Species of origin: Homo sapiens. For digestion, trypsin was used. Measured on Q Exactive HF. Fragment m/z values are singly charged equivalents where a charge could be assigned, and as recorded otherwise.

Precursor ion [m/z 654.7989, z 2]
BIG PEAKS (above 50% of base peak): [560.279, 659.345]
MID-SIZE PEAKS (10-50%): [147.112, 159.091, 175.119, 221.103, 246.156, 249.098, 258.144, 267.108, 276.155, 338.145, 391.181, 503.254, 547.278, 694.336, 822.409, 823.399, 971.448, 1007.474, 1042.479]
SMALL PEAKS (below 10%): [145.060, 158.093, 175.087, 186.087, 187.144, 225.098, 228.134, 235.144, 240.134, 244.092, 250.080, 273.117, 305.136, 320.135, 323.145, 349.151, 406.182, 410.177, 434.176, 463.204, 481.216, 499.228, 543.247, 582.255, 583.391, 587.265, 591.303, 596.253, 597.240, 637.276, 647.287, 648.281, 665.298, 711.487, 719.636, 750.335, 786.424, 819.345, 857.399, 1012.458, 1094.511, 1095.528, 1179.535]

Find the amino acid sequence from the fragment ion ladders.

The 2+ precursor ion, m/z 654.7989, has neutral mass 1307.583 Da.

Reading from the C-terminal end, the y series starts at water plus a proton (19.018):
y1 147.112: +128.094 = K
y2 276.155: +129.043 = E
y3 391.181: +115.026 = D
y(n) 547.278: +156.097 = a gap that could be R, or G + V
y(n) 694.336: +147.058 = F
y(n) 857.399: +163.063 = Y
y(n) 971.448: +114.049 = N
y(n) 1042.479: +71.031 = A
y(n) 1179.535: +137.056 = H
Remainder from the last y ion to MH+: 129.06 = E

From the N-terminus, the b series, with one proton (1.007) as its origin:
b2 267.108: +266.101 = a gap that could be E + H
b3 338.145: +71.037 = A
b(n) 819.345: +481.200 = a gap, left open

Across the two ladders, b 819.345 to the complement of y 547.278: 57.03 = G
Across the two ladders, b 819.345 to the complement of y 391.181: 99.07 = V

The matched sequence, EHANYFGVDEK, has a theoretical mass of 1307.578 Da.

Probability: 0.99
Explained peaks: 147.112 = y1+, 276.155 = y2+, 391.181 = y3+, 547.278 = y5+, 694.336 = y6+, 857.399 = y7+, 971.448 = y8+, 1042.479 = y9+, 1179.535 = y10+, 267.108 = b2+, 338.145 = b3+, 819.345 = b7+, 410.177 = b7++, 258.144 = y2-H2O+, 249.098 = b2-H2O+, 320.135 = b3-H2O+, 434.176 = b4-H2O+, 597.240 = b5-H2O+, 323.145 = int(HAN), 349.151 = int(ANY)